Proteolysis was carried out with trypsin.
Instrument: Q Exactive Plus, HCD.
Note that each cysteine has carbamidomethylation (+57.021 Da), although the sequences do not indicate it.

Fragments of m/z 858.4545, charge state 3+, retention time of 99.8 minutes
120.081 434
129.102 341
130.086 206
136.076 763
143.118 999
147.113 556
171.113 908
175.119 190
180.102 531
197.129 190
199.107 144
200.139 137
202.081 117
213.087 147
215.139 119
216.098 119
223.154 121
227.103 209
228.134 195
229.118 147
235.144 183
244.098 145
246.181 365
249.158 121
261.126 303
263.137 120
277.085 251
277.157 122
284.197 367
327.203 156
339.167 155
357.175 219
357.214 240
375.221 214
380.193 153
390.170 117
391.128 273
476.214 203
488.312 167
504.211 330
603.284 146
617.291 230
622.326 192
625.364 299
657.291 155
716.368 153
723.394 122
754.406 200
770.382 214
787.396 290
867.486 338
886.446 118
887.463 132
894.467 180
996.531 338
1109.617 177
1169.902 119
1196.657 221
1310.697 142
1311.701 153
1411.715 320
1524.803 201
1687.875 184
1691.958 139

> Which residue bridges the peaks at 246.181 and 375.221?
The distance between the peaks is 129.040, which fits the residue mass of glutamate (E), 129.043.

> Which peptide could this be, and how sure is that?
{"AVLM(ox)ENIVYLTNSLELEHIEVK": "99%"}

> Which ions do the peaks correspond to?
y1+ = 147.113 | y2+ = 246.181 | y3+ = 375.221 | y4+ = 488.312 | y5+ = 625.364 | y6+ = 754.406 | y7+ = 867.486 | y8+ = 996.531 | y9+ = 1109.617 | y10+ = 1196.657 | y11+ = 1310.697 | y12+ = 1411.715 | y13+ = 1524.803 | y14+ = 1687.875 | b2+ = 171.113 | b3+ = 284.197 | b7+ = 787.396 | y1-H2O+ = 129.102 | y1-NH3+ = 130.086 | y3-H2O+ = 357.214 | b6-NH3+ = 657.291 | b7-NH3+ = 770.382 | a2+ = 143.118 | int. LT-H2O = 197.129 | int. NI-CO = 200.139 | int. NS = 202.081 | int. LT = 215.139 | int. TN = 216.098 | int. NI = 228.134 | int. EV = 229.118 | int. VY-CO = 235.144 | int. LM(ox) = 261.126 | int. VY = 263.137 | int. M(ox)E = 277.085 | int. NIV = 327.203 | int. ENI-H2O = 339.167 | int. ENI = 357.175 | int. LEH = 380.193 | int. LM(ox)E = 390.170 | int. M(ox)EN = 391.128 | int. LM(ox)EN = 504.211 | Y immonium = 136.076 | y11+ isotope = 1311.701

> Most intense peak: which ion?
The ion at m/z 143.118 is a2+, corresponding to the first 2 residues (AV), charge 1+, minus CO.